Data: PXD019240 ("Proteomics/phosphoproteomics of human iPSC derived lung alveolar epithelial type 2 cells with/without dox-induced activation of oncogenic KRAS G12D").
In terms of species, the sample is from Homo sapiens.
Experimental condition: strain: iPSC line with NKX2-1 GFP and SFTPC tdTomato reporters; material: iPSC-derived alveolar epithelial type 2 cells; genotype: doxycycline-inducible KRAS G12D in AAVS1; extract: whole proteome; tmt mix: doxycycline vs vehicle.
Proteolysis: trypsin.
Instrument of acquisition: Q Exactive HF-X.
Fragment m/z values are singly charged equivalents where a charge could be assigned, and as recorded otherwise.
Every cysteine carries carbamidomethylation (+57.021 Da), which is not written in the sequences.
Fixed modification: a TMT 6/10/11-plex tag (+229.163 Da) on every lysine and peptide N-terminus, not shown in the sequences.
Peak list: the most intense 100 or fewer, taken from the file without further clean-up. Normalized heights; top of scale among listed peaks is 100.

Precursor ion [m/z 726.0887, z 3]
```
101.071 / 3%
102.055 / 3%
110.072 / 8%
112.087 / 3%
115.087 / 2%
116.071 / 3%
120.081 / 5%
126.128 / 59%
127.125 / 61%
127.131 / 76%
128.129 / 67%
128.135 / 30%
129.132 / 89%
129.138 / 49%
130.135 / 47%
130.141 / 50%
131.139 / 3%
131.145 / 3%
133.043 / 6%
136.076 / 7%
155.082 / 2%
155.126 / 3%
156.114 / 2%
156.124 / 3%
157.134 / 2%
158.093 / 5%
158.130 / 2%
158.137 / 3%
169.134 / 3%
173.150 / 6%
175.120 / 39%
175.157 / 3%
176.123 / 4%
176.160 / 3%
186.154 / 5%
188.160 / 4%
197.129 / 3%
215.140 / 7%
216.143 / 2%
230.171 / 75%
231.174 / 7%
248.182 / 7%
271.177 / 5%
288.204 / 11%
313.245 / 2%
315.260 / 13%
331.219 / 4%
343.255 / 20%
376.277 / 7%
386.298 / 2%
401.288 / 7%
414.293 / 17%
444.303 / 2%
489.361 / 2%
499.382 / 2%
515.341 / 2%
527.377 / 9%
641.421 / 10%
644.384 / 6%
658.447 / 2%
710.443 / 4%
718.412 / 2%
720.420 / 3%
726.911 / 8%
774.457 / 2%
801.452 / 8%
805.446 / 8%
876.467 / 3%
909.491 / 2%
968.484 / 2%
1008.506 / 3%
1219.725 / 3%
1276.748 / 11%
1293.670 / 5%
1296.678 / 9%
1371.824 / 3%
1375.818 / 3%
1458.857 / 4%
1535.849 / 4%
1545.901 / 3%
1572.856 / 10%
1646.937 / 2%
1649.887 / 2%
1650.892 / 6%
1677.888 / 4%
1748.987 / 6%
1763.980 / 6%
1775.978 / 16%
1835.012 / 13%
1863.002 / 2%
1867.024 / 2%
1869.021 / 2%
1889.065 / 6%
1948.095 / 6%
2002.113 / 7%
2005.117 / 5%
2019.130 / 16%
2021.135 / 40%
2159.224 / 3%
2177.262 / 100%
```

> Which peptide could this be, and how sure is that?
LALNCVGGKSSTELLR (confidence 99%)

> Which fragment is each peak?
175.120 -> y1 | 288.204 -> y2 | 401.288 -> y3 | 718.412 -> y6 | 805.446 -> y7 | 1219.725 -> y9 | 1276.748 -> y10 | 1375.818 -> y11 | 1535.849 -> y12 | 1649.887 -> y13 | 343.255 -> b1 | 414.293 -> b2 | 527.377 -> b3 | 641.421 -> b4 | 801.452 -> b5 | 1371.824 -> b9 | 1458.857 -> b10 | 1545.901 -> b11 | 1646.937 -> b12 | 1775.978 -> b13 | 1889.065 -> b14 | 158.093 -> y1-NH3 | 271.177 -> y2-NH3 | 315.260 -> a1 | 386.298 -> a2 | 499.382 -> a3 | 720.420 -> prec-NH3+++ | 102.055 -> Imm-E | 112.087 -> Imm-R-NH3 | 133.043 -> Imm-C(cam) | 230.171 -> whole tag | 126.128 -> reporter | 127.125 -> reporter | 127.131 -> reporter | 128.129 -> reporter | 128.135 -> reporter | 129.132 -> reporter | 129.138 -> reporter | 130.135 -> reporter | 130.141 -> reporter | 131.139 -> reporter | 131.145 -> reporter | 176.123 -> y1 isotope | 231.174 -> whole tag isotope

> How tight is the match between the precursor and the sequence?
By calculation the m/z is 726.0890, which means an error of -0.4 ppm.